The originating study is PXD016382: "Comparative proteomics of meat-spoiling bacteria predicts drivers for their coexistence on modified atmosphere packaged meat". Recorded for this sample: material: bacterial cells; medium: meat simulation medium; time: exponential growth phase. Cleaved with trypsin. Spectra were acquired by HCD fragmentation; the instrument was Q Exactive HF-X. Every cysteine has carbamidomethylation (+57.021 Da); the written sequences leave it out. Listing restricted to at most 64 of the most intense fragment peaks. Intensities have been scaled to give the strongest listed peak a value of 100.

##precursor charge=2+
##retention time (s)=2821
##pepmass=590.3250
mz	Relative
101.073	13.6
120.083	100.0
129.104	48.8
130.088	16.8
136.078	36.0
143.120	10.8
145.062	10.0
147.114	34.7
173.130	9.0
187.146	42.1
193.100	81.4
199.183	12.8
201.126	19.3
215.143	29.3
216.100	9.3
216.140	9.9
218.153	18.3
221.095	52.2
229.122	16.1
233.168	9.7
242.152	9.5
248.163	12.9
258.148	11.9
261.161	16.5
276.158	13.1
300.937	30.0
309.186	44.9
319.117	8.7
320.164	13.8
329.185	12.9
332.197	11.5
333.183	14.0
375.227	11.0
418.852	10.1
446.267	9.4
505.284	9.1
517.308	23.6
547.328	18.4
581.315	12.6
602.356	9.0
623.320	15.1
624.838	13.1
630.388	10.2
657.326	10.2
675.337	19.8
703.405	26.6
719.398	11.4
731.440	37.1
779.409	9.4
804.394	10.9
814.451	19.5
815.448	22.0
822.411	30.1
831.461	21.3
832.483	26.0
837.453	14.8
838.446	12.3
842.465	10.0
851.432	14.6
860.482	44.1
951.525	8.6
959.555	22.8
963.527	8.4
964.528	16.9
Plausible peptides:
#1 GYVETLALDAK [confident, 99%]
Modifications: none
Chemical formula: C53H86N12O18
Bonds covered: 9 of 10
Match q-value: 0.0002
Protein match: DUF72 domain-containing protein (RAK27_11230, A0AAW9JUH2)
Residues: 228-238
What each peak is: 129.104 -> y1-H2O | 130.088 -> y1-NH3 | 136.078 -> Imm-Y | 147.114 -> y1 | 193.100 -> a2 | 201.126 -> y2-NH3 | 218.153 -> y2 | 221.095 -> b2 | 320.164 -> b3 | 333.183 -> y3 | 446.267 -> y4 | 517.308 -> y5 | 581.315 -> p-H2O^2+ | 630.388 -> y6 | 731.440 -> y7 | 842.465 -> y8-H2O | 860.482 -> y8 | 959.555 -> y9